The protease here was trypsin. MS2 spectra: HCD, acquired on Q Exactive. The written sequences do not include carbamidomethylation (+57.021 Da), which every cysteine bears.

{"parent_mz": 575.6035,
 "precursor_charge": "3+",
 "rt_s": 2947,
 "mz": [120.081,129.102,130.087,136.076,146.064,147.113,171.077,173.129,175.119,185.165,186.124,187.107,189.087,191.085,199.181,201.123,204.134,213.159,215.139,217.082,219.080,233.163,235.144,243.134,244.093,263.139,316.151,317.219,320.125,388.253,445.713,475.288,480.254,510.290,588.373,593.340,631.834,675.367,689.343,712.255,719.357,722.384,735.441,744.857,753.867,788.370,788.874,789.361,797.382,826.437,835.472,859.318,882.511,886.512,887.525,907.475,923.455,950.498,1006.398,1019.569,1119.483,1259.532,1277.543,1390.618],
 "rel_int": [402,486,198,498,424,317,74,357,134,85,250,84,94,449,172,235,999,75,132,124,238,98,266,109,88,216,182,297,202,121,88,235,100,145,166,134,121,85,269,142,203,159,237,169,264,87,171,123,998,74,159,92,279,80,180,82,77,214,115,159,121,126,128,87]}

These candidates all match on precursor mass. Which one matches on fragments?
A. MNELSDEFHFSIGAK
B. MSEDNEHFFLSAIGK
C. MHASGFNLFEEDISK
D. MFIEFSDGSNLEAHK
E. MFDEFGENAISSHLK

Answer: B

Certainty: confident, 99%
Fragment ions: {"y1": 147.113, "y2": 204.134, "y3": 317.219, "y4": 388.253, "y5": 475.288, "y6": 588.373, "y7": 735.441, "y8": 882.511, "y9": 1019.569, "y9(2+)": 510.290, "y11(2+)": 631.834, "y12(2+)": 689.343, "y13(2+)": 753.867, "y14(2+)": 797.382, "b2": 219.080, "y1-18": 129.102, "y1-17": 130.087, "y2-18": 186.124, "y2-17": 187.107, "y13-18(2+)": 744.857, "y14-18(2+)": 788.370, "y14-17(2+)": 788.874, "a2": 191.085, "a3": 320.125, "internal-LS-28": 173.129, "internal-SE-28": 189.087, "internal-LS": 201.123, "internal-SE": 217.082, "internal-NE": 244.093, "Imm-F": 120.081}